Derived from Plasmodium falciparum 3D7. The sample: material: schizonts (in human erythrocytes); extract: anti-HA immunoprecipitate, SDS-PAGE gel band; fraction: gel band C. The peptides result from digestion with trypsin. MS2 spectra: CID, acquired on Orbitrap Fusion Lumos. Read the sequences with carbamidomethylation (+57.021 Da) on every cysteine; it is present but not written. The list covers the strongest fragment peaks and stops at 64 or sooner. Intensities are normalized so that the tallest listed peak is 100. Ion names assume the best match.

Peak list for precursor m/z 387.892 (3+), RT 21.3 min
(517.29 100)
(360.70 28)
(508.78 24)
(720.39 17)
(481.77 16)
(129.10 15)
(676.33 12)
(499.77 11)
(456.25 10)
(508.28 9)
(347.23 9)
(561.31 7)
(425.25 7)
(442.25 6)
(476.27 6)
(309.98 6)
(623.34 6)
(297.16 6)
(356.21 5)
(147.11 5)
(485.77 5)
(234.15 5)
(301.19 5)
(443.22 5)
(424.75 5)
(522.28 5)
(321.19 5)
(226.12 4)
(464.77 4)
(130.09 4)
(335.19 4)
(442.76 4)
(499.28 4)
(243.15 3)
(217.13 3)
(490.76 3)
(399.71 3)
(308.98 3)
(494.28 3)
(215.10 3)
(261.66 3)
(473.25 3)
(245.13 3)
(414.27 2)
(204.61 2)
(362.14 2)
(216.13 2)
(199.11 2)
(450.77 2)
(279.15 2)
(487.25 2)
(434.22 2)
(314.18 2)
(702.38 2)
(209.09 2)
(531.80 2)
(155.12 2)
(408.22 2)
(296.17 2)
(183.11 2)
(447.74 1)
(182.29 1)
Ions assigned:
m/z 129.10: y1-H2O
m/z 130.09: y1-NH3
m/z 147.11: y1
m/z 183.11: b2-NH3
m/z 216.13: y2-H2O
m/z 217.13: int PF-CO
m/z 234.15: y2
m/z 243.15: int NK
m/z 245.13: int PF
m/z 261.66: b5-NH3^2+
m/z 296.17: b3-H2O
m/z 297.16: b3-NH3
m/z 314.18: b3
m/z 335.19: b6-NH3^2+
m/z 347.23: y3
m/z 360.70: y6^2+
m/z 399.71: b7-NH3^2+
m/z 408.22: b7^2+
m/z 424.75: y7^2+
m/z 425.25: b4-NH3
m/z 456.25: b8-NH3^2+
m/z 464.77: b8^2+
m/z 473.25: y8-NH3^2+
m/z 476.27: y4
m/z 481.77: y8^2+
m/z 487.25: int PFEI
m/z 499.28: b9-H2O^2+
m/z 499.77: b9-NH3^2+
m/z 508.28: b9^2+
m/z 508.78: y9-NH3^2+
m/z 517.29: y9^2+
m/z 623.34: y5
m/z 702.38: y6-H2O
m/z 720.39: y6
Likeliest peptide: KANKPFEISK [very strong]
Mods: none; Calculated mass: 1160.6554 Da; Cleavages seen: 9 of 9; Source protein: Serine-repeat antigen protein 6 (SERA6, Q9TY96); Position in protein: 394-403; Taxon: Plasmodium falciparum; Neutral mass: 1160.654 Da